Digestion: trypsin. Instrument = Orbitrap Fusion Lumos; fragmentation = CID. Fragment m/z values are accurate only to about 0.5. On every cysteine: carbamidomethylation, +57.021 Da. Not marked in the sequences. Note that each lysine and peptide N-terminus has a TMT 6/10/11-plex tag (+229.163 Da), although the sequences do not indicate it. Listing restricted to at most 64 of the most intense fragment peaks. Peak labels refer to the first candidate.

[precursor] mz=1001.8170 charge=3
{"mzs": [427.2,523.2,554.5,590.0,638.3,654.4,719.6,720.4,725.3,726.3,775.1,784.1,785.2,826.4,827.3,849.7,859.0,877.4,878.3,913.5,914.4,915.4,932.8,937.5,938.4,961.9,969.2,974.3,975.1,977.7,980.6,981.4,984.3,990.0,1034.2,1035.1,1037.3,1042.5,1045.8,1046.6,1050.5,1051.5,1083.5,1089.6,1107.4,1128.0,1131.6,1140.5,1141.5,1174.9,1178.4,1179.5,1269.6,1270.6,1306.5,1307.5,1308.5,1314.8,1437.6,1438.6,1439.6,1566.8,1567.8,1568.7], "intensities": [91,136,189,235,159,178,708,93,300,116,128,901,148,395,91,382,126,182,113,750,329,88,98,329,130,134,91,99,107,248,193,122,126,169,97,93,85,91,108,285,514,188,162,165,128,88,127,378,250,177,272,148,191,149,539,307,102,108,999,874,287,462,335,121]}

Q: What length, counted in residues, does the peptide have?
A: Residue count: 25.

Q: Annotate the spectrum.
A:
523.2  y2
638.3  y3
719.6  b12^2+
725.3  y4
726.3  y4 13C
784.1  y13^2+
826.4  y5
827.3  y5 13C
849.7  y14^2+
859.0  b15-18^2+
913.5  y15^2+ or y6
937.5  b7
938.4  b7 13C
977.7  y17^2+
980.6  b18-18^2+
1034.2  y18^2+
1050.5  b8
1051.5  b8 13C
1083.5  y8
1089.6  b20^2+ or y19-18^2+
1107.4  b9
1140.5  y9
1141.5  y9 13C
1178.4  b10
1179.5  b10 13C
1269.6  y10
1270.6  y10 13C
1306.5  b11
1307.5  b11 13C
1314.8  b24^2+
1437.6  b12
1438.6  b12 13C
1566.8  y13
1567.8  y13 13C

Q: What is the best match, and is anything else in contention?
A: M[+15.9949]EGGSTEIGAQMPSLEGGLSTSDM[+15.9949]K (99%)

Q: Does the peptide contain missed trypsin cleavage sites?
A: The peptide contains none.